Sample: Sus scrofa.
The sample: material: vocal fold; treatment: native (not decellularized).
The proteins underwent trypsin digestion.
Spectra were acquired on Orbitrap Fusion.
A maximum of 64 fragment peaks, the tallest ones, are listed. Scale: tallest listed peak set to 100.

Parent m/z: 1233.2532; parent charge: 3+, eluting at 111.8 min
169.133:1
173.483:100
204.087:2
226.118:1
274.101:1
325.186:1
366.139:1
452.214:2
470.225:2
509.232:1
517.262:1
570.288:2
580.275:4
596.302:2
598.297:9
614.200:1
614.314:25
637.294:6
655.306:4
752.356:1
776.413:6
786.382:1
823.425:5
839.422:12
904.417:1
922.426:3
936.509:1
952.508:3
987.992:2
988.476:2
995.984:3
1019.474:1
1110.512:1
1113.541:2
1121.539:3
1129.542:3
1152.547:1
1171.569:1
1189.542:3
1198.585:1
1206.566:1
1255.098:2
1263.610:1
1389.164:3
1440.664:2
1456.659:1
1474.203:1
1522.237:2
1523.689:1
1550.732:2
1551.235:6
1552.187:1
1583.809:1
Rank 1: TGDAGPVGPP(+15.99)GPP(+15.99)GPP(+15.99)GPPGPPSGGFDFSFLPQPP(+15.99)QEK
Probability: 20%
Lower-ranked matches: TGDAGPVGPP(+15.99)GPP(+15.99)GPPGPP(+15.99)GPPSGGFDFSFLPQPP(+15.99)QEK, 20%; none of these, 60%
Localization is not certain.
Observed mass: 3696.738 Da
What each peak is (top candidate):
internal-AGP	226.118
b3	274.101
internal-AGPV	325.186
y4	517.262
b7-H2O	580.275
y5-H2O	596.302
y5	614.314
b8-H2O	637.294
b8	655.306
b9	752.356
y7	839.422
b11-H2O	904.417
b11	922.426
y8	952.508
y18++	995.984
b12	1019.474
y21++	1121.539
b14	1189.542
y23++	1206.566
y24++	1255.098
b17	1456.659
y30++	1522.237
y31++	1550.732
y31++ iso1	1551.235